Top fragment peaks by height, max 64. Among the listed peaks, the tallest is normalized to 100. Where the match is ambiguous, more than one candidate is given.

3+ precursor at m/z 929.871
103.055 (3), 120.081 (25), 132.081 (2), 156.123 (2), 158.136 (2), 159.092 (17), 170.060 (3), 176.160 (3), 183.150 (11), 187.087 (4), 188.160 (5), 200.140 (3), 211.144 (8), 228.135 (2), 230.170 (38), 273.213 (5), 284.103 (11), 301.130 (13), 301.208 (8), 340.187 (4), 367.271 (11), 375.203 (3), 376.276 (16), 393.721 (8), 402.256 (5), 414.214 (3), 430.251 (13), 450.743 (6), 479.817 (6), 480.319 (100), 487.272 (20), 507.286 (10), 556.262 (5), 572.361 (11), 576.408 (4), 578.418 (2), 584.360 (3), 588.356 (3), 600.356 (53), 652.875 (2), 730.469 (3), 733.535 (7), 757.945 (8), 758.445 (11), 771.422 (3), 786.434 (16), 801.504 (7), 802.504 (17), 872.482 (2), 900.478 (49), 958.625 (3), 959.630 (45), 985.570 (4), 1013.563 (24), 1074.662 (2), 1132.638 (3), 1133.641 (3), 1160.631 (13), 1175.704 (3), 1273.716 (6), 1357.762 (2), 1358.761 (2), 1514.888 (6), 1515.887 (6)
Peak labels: 480.319 y4²⁺, 600.356 b4, 900.478 b6, 959.630 y4, 230.170 whole tag, 120.081 immonium F, 1013.563 b7, 487.272 b3, 159.092 immonium W, 376.276 y1, 786.434 b5, 1160.631 b8, 301.130 int(WN), 430.251 b2, 367.271 y2²⁺, 572.361 a4, 758.445 a5, 183.150 int(LP-CO), 301.208 b1, 211.144 int(LP), 757.945 y9²⁺, 733.535 y2, 1515.887 y9 isotope, 1273.716 b9, 1514.888 y9, 273.213 a1, 402.256 a2, 556.262 int(PLETD), 340.187 int(PLE), 985.570 a7, 1175.704 y6, 375.203 int(NLF), 584.360 int(PEK(+229.16)), 200.140 int(NL-CO), 414.214 int(LWN), 588.356 y6²⁺, 1133.641 a8 isotope, 1132.638 a8, 1074.662 y5, 872.482 a6, 652.875 y7²⁺, 228.135 int(NL)
Suggested sequence: (+229.16)-AEGLWNLFLPLETDPEK(+229.16)K(+229.16) (prob. 99%)
PTMs: a TMT 6/10/11-plex tag on the N-terminus, a TMT 6/10/11-plex tag on K17 and a TMT 6/10/11-plex tag on K18
Elemental formula: C122[13C]12H210N25[15N]3O35
Calculated mass: 2786.5827 Da
Bonds covered: 15 of 17
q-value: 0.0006
Observed mass: 2786.591 Da

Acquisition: Source organism: Mus musculus. The sample: strain: C57BL/6 background; material: tibialis anterior muscle; health: mixed: healthy and Duchenne muscular dystrophy models; time: 16 weeks of age; multiplexed genotypes: wild type, mdx, mdx52 (3 mice each); fraction: IEF fraction 44. Protease: trypsin. Instrument = Q Exactive; fragmentation = HCD.